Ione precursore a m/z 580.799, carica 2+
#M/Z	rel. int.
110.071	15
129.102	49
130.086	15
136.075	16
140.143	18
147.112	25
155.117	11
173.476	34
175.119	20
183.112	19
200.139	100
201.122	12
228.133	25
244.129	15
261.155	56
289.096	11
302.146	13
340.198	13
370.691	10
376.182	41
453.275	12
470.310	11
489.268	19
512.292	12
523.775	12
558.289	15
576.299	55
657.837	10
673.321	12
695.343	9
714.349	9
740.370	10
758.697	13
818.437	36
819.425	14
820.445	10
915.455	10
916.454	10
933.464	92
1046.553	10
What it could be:
- NLDK(gg)SIDNK (prob. 99%)
Mods: a diglycine remnant of ubiquitin on K4; Molecular formula: C47H81N15O19; Theoretical neutral mass: 1159.5833 Da; Explained intensity: 69%; Residues whose order the peaks leave open: none
Ions assigned: 129.102 is y1-H2O | 130.086 is y1-NH3 | 147.112 is y1 | 183.112 is SI-H2O internal | 200.139 is a2 | 201.122 is SI internal | 228.133 is b2 | 244.129 is y2-NH3 | 261.155 is y2 | 376.182 is y3 | 489.268 is y4 | 523.775 is y8²⁺ | 558.289 is y5-H2O | 576.299 is y5 | 818.437 is y6 | 915.455 is y7-H2O | 916.454 is y7-H2O isotope | 933.464 is y7 | 1046.553 is y8

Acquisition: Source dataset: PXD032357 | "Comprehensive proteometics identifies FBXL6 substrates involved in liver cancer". The sample under study is from Mus musculus. Experimental condition: material: liver tissue; health: tumour-adjacent tissue. Digestion: trypsin. Acquisition details: instrument Orbitrap Fusion, fragmentation HCD.